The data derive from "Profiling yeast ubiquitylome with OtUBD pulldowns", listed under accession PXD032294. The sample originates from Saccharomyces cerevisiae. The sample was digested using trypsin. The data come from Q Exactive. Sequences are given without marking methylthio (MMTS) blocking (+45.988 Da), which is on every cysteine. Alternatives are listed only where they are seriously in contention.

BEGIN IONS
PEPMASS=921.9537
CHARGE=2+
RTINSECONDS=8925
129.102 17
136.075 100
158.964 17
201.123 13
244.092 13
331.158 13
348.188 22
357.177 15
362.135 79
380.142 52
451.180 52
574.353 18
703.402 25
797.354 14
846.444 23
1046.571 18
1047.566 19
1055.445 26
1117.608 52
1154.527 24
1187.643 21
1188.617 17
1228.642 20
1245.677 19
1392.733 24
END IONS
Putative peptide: DTYAFQAETIELLNSK (0.90)
Molecular formula: C82H127N19O29
Precursor error: -6.4 ppm
Intensity explained: 76%
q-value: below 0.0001
Protein match: Low-affinity phosphate transporter PHO90 (PHO90, P39535)
Protein positions: 295-310
Species: Saccharomyces cerevisiae
Neutral mass: 1841.893 Da
Stretches of unproven order: D1-Y3, E8-I10, N14-K16
Peak identities: 129.102 is y1-18, 136.075 is imm(Y), 331.158 is y3-17, 348.188 is y3, 362.135 is b3-18, 380.142 is b3, 451.180 is b4, 574.353 is y5, 703.402 is y6, 797.354 is b7, 1046.571 is y9, 1047.566 is y9 13C, 1117.608 is y10, 1228.642 is y11-17, 1245.677 is y11, 1392.733 is y12